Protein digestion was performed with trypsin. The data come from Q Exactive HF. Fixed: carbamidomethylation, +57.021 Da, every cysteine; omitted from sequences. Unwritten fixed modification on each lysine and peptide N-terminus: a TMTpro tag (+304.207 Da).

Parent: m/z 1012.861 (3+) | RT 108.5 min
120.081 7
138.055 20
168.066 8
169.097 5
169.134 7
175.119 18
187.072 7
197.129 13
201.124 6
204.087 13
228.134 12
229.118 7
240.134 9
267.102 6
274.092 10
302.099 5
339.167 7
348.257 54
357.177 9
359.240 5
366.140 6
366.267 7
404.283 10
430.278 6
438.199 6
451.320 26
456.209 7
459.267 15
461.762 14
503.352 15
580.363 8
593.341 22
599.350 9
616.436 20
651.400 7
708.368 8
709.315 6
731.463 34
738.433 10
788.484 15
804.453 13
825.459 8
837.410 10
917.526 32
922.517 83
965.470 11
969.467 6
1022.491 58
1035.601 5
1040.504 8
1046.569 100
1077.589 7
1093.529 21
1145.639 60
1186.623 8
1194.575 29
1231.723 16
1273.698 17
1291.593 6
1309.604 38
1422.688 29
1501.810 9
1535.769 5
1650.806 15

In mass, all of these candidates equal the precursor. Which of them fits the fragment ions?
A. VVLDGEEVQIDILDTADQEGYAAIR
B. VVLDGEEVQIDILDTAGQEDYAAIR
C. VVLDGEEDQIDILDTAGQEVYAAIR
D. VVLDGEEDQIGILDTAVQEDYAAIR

Choice B, VVLDGEEVQIDILDTAGQEDYAAIR.

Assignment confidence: 99%
What each peak is: y1 (175.12), y3 (359.24), y4 (430.28), y5 (593.34), y6 (708.37), y7 (837.41), y8 (965.47), y9 (1022.49), y10 (1093.53), y11 (1194.58), y12 (1309.60), y13 (1422.69), y14 (1535.77), y15 (1650.81), b1 (404.28), b2 (503.35), b3 (616.44), b4 (731.46), b5 (788.48), b6 (917.53), b7 (1046.57), b8 (1145.64), b9 (1273.70), b11 (1501.81), y12-H2O (1291.59), int GE (187.07), int LD-CO (201.12), int VQ (228.13), int LD (229.12), int DGE (302.10), int EVQ-H2O (339.17), int EVQ (357.18)